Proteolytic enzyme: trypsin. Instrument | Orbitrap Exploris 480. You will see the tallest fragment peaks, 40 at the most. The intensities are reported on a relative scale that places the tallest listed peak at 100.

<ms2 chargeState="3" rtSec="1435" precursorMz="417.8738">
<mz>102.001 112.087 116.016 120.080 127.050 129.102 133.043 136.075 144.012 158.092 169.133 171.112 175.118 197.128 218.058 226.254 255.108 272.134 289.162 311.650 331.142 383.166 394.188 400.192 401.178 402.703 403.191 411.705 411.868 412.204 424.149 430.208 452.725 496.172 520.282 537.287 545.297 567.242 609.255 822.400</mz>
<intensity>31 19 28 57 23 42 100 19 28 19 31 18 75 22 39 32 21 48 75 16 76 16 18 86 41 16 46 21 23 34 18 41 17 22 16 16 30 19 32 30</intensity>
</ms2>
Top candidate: C(cam)GLVPVLAENR with an aluminium ion in place of three protons (+23.958 Da) (unlocalised)
Match confidence: 90%
Peak identities: y1 at 175.118, y2 at 289.162, y7 at 822.400, y7^2 at 411.705, b2 at 218.058, b3 at 331.142, b4 at 430.208, y1-NH3 at 158.092, y2-NH3 at 272.134, y3-H2O at 424.149, y4-NH3 at 496.172, y5-NH3 at 609.255, y7-H2O^2 at 402.703, y7-NH3^2 at 403.191, y8-NH3^2 at 452.725, y10-H2O^2 at 537.287, a1 at 133.043, parent-H2O^3 at 411.868, internal VP-CO at 169.133, internal GL at 171.112, internal VP at 197.128, Imm-R-NH3 at 112.087, parent-H2O^3 iso1 at 412.204